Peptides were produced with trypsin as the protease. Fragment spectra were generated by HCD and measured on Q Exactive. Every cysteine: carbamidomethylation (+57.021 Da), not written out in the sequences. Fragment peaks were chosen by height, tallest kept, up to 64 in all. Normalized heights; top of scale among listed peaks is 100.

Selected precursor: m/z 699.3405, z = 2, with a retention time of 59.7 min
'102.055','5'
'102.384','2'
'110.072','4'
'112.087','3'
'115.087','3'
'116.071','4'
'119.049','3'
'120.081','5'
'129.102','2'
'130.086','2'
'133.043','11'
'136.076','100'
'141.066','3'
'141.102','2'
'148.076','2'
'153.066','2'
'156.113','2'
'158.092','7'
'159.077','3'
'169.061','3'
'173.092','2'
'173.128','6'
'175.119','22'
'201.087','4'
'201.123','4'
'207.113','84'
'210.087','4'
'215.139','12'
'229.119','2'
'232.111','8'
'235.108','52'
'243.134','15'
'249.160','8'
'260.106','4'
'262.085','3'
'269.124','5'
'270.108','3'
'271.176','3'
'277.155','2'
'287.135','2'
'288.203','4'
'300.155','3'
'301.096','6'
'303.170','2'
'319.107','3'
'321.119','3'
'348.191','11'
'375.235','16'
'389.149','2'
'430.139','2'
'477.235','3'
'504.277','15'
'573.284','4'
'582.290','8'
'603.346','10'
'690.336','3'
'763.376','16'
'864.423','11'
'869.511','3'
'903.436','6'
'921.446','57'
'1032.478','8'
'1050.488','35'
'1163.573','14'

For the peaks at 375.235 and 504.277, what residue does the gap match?
The gap amounts to 129.042; the matching residue is glutamate (E) at residue mass 129.043.

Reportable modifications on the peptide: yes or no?
No, nothing to report.

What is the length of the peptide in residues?
Residues: 12.

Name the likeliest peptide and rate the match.
AYLEGTCVESLR
Posterior probability: 0.99

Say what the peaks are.
175.119,y1 +R
288.203,y2 +L
375.235,y3 +S
504.277,y4 +E
603.346,y5 +V
763.376,y6 +C
864.423,y7 +T
921.446,y8 +G
1050.488,y9 +E
1163.573,y10 +L
582.290,y10 2+
235.108,b2 +AY
348.191,b3 +L
477.235,b4 +E
158.092,y1-NH3
271.176,y2-NH3
903.436,y8-H2O
1032.478,y9-H2O
573.284,y10-H2O 2+
207.113,a2
690.336,prec-H2O 2+
141.066,int. GT-H2O
159.077,int. GT
173.128,int. SL-CO
201.123,int. SL
215.139,int. LE-CO
229.119,int. VE
232.111,int. CV-CO
243.134,int. LE
249.160,int. YL-CO
260.106,int. CV
262.085,int. TC
277.155,int. YL
300.155,int. LEG
301.096,int. GTC-H2O
319.107,int. GTC
389.149,int. CVE
102.055,imm. E
112.087,imm. R-NH3
133.043,imm. C(cam)
136.076,imm. Y

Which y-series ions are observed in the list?
y1, y2, y3, y4, y5, y6, y7, y8, y9 and y10.